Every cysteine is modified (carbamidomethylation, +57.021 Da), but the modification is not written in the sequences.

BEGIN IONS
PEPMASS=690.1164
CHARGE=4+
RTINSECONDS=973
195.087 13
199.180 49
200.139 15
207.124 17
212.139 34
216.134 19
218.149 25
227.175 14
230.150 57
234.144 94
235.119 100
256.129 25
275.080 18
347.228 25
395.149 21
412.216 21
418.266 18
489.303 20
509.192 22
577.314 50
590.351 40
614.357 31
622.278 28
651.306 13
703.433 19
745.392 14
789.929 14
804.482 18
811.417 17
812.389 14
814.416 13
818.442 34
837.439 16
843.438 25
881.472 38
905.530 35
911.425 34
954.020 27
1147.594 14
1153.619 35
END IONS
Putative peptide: TKPHCNIGTIGHVDHGKTTLTAAISK
Assignment confidence: 0.99
Next best: none found
Modifications: only the fixed ones | Formula: C118H197N37O37S | Theoretical neutral mass: 2756.4392 Da | Matched intensity: 65% | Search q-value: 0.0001 | From protein: Elongation factor Tu (tuf, C7GG86) | Position in protein: 9-34 | Precursor neutral mass: 2756.436 Da
Assigned peaks:
| m/z | ion |
|---|---|
| 195.087 | GH internal |
| 207.124 | PH-CO internal |
| 212.139 | b2-H2O |
| 216.134 | y2-H2O |
| 230.150 | b2 |
| 234.144 | y2 |
| 235.119 | PH internal |
| 275.080 | CN internal |
| 347.228 | y3 |
| 395.149 | PHC internal |
| 418.266 | y4 |
| 489.303 | y5 |
| 509.192 | PHCN internal |
| 590.351 | y6 |
| 614.357 | y12++ |
| 622.278 | PHCNI internal |
| 703.433 | y7 |
| 789.929 | y15++ |
| 804.482 | y8 |
| 818.442 | y16++ |
| 843.438 | y24+++ |
| 905.530 | y9 |
| 954.020 | y19++ |
| 1147.594 | y22++ |

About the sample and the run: Sample organism: Roseburia intestinalis L1-82. Conditions of this sample: strain: L1-82; genome: PRJNA30005; medium: YCFA with 0.5% glucose; time: mid-exponential phase. The digesting enzyme was trypsin. Acquisition: HCD on Q Exactive.